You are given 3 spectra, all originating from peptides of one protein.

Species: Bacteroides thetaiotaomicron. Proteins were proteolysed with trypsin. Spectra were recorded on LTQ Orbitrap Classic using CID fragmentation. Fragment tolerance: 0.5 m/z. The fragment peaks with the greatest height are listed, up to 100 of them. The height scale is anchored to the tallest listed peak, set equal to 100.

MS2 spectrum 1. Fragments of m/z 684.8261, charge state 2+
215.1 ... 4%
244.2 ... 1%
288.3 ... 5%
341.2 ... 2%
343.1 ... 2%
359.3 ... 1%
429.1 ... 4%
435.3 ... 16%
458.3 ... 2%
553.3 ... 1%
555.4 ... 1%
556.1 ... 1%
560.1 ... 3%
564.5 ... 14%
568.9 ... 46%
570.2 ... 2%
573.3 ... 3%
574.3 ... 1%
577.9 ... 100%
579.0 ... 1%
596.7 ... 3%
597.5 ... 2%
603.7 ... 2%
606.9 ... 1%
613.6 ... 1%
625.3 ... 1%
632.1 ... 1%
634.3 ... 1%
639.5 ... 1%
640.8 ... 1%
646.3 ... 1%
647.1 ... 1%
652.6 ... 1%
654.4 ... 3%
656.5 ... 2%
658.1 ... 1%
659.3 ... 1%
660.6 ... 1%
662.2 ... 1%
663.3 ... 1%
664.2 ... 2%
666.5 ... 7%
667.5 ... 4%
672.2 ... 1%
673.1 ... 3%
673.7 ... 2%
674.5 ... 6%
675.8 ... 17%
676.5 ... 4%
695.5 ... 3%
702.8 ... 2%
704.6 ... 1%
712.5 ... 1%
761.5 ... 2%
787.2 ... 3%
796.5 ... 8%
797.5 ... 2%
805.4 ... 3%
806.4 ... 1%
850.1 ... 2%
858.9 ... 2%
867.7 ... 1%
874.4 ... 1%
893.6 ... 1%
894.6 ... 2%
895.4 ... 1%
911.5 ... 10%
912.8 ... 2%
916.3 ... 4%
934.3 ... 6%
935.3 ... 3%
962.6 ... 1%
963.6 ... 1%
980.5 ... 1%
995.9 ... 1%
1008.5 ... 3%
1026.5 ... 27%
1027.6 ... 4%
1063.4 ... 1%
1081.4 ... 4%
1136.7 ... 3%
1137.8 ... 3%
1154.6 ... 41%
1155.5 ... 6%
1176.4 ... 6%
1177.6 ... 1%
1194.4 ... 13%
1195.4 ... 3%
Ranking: {"TIQDDTMEFIR": 0.99}
Annotation:
mz,ion
577.9,y9++
568.9,y9-H2O++
1154.6,y9
1026.5,y8
675.8,parent-H2O++
435.3,y3
564.5,y4
1194.4,b10
911.5,y7
796.5,y6
934.3,b8
1155.5,y9 13C
674.5,b6
288.3,y2
1027.6,y8 13C
916.3,b8-H2O
1081.4,b9
215.1,b2
805.4,b7
695.5,y5
1008.5,y8-H2O
573.3,b5
787.2,b7-H2O
1195.4,b10 13C
935.3,b8 13C
656.5,b6-H2O
797.5,y6 13C
458.3,b4
894.6,y7-NH3
574.3,b5 13C
806.4,b7 13C

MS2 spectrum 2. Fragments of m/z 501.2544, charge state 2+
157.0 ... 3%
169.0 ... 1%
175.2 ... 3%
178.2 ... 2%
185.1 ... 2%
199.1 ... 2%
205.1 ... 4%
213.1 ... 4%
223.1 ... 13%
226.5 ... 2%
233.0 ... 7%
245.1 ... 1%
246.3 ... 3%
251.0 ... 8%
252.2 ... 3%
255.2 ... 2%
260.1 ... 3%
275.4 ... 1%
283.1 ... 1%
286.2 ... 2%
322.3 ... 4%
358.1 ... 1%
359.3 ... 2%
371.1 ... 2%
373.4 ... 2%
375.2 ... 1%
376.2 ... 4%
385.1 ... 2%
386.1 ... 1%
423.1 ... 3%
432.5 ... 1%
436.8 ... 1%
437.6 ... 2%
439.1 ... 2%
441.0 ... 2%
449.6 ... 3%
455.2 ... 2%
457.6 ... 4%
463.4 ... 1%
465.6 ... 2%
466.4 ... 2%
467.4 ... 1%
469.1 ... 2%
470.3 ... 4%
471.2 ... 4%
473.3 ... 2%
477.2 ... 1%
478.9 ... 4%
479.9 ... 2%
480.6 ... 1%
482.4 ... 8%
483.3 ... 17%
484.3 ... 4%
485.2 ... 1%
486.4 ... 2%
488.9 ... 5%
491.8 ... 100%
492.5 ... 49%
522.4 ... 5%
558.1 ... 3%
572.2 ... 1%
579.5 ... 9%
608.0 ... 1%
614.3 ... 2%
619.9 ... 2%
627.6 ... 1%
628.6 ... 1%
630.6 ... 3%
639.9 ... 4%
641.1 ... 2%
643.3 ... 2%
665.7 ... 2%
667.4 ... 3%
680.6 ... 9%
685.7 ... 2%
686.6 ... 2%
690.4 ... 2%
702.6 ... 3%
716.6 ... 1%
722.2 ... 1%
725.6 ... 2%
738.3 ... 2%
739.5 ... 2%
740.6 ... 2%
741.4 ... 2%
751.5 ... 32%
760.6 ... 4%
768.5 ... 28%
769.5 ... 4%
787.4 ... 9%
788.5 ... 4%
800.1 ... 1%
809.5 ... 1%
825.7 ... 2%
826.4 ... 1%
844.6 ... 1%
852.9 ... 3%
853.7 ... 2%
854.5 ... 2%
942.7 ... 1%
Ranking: {"SYATGYLAR": 0.99}
Annotation:
mz,ion
491.8,parent-H2O++
751.5,y7
223.1,a2
680.6,y6
579.5,y5
251.0,b2
522.4,y4
322.3,b3
246.3,y2
175.2,y1
643.3,b6

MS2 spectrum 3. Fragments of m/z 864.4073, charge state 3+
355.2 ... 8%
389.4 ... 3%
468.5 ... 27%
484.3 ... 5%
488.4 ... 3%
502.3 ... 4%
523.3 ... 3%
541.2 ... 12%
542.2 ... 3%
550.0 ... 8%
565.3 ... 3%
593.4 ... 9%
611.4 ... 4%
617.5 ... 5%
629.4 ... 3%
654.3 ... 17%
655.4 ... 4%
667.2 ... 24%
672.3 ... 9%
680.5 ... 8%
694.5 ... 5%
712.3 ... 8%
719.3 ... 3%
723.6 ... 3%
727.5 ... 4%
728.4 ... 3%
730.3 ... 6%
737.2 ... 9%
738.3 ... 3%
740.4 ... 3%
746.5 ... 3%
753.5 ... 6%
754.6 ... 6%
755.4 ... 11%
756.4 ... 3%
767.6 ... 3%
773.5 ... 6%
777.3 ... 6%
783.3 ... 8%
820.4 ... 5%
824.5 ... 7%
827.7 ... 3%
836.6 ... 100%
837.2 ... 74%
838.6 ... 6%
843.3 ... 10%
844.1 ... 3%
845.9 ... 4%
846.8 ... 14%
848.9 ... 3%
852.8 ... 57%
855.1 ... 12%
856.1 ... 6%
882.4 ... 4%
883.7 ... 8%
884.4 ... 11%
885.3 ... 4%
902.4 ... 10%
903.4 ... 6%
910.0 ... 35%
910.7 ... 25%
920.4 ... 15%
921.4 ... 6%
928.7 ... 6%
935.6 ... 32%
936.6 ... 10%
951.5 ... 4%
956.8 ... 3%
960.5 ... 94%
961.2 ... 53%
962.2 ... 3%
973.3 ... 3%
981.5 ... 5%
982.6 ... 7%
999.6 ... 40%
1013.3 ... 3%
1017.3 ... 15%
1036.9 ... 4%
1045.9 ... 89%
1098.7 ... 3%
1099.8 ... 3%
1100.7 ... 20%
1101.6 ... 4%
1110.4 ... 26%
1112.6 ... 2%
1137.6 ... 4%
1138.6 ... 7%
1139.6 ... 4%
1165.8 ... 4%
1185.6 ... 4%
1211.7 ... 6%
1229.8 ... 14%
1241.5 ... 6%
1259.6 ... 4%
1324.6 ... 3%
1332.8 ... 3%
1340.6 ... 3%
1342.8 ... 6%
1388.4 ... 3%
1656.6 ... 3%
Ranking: {"EDQEGLTM[Oxidation]PEIFSYPASPHLASR": 0.99}
Annotation:
mz,ion
836.6,y15++
960.5,y17++
1045.9,y19++
910.0,y16++
935.6,y9
468.5,y9++
1110.4,y20++
667.2,y12++
654.3,b6-H2O
1017.3,y18++ or b9
920.4,b8
541.2,b5-H2O
755.4,b7-H2O
902.4,b8-H2O
936.6,y9 13C
672.3,b6
593.4,y11++
550.0,y10++
680.5,y6
355.2,b3-H2O
838.6,y8
773.5,b7
921.4,b8 13C
502.3,b4
1259.6,b11
1185.6,y11
723.6,y13++
1656.6,b14
565.3,y5-H2O
1332.8,y12
1098.7,y10

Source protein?
ATP-dependent dethiobiotin synthetase BioD (bioD, A0A1H7NCL9).

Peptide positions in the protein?
SYATGYLAR (18-26), EDQEGLTMPEIFSYPASPHLASR (66-88), TIQDDTMEFIR (185-195).

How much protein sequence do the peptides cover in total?
Residues covered: 43; residues in the protein: 215; coverage: 20%.